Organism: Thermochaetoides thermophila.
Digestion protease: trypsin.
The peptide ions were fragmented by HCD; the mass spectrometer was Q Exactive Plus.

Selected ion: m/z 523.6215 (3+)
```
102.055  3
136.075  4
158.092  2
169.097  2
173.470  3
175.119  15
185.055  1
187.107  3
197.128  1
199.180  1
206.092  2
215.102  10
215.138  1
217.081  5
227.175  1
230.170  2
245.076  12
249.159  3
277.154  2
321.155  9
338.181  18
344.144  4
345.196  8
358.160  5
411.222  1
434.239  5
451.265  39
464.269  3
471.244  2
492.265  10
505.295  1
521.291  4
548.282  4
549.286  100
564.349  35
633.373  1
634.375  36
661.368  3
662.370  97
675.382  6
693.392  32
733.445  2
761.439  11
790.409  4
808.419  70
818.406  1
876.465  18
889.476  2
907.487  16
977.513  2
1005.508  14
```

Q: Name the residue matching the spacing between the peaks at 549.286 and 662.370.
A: Taking the difference yields 113.084, in agreement with leucine or isoleucine (L/I), residue mass 113.084.

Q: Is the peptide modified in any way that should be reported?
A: Yes, namely a TMT 6/10/11-plex tag on the N-terminus.

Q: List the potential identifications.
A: (+229.16)-DFGIVDEILYR
Reliability: secure
Other possibilities: none found

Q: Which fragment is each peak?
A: 175.12 -> y1+; 338.18 -> y2+; 451.27 -> y3+; 564.35 -> y4+; 693.39 -> y5+; 808.42 -> y6+; 907.49 -> y7+; 345.20 -> b1+; 492.27 -> b2+; 549.29 -> b3+; 662.37 -> b4+; 761.44 -> b5+; 876.47 -> b6+; 1005.51 -> b7+; 158.09 -> y1-NH3+; 321.16 -> y2-NH3+; 434.24 -> y3-NH3+; 675.38 -> y5-H2O+; 790.41 -> y6-H2O+; 889.48 -> y7-H2O+; 464.27 -> a2+; 521.29 -> a3+; 634.38 -> a4+; 733.45 -> a5+; 977.51 -> a7+; 187.11 -> int(VD-CO); 199.18 -> int(IL-CO); 215.10 -> int(VD); 217.08 -> int(DE-CO); 227.18 -> int(IL); 245.08 -> int(DE); 249.16 -> int(LY-CO); 277.15 -> int(LY); 344.14 -> int(VDE); 358.16 -> int(DEI); 471.24 -> int(DEIL); 102.06 -> imm E; 136.08 -> imm Y; 230.17 -> whole tag

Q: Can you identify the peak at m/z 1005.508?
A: Assignment for m/z 1005.508: b7+, i.e. the first 7 residues (DFGIVDE), charge 1+.

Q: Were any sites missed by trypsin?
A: No, none.

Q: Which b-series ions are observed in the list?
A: b1, b2, b3, b4, b5, b6 and b7.

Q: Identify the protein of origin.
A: ATP-dependent Clp protease proteolytic subunit (CTHT_0068390, G0SH21, Chaetomium thermophilum), residues 128 to 138.